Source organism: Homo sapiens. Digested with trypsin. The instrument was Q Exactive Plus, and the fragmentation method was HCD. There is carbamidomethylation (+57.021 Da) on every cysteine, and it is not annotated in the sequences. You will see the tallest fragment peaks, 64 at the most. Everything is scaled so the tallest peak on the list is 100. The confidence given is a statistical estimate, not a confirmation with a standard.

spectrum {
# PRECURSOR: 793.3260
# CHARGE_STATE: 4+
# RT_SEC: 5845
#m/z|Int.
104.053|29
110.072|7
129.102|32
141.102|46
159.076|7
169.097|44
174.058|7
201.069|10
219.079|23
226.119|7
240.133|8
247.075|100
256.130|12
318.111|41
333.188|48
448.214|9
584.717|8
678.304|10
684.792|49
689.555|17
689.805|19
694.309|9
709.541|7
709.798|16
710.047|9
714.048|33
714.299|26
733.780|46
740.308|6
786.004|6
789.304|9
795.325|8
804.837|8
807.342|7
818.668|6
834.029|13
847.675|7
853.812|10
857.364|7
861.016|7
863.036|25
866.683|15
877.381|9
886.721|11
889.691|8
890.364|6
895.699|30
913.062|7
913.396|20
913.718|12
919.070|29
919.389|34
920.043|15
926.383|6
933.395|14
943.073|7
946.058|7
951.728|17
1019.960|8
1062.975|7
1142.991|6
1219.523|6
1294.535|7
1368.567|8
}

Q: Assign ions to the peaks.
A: {"y3": 333.188, "y4": 448.214, "y6": 678.304, "y7": 807.342, "y10 2+": 584.717, "y14 2+": 733.780, "y17 2+": 926.383, "y23 3+": 818.668, "y24 3+": 847.675, "y25 3+": 866.683, "y26 3+": 895.699, "y28 3+": 951.728, "y28 4+": 714.048, "b2": 247.075, "b3": 318.111, "y9-H3PO4": 933.395, "y14-H3PO4": 1368.567, "y14-H3PO4 2+": 684.792, "y16-NH3 2+": 853.812, "y21-H3PO4 2+": 1062.975, "y22-H3PO4 2+": 1142.991, "a2": 219.079, "AP-CO internal": 141.102, "AS internal": 159.076, "AP internal": 169.097, "APA internal": 240.133, "PAS internal": 256.130, "imm(M)": 104.053, "imm(H)": 110.072, "y28 4+ isotope": 714.299}

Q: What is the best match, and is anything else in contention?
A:
#1 MDAPASGSACSGLNKQEPGGSHGS[+79.9663]ETEDTGR [98%]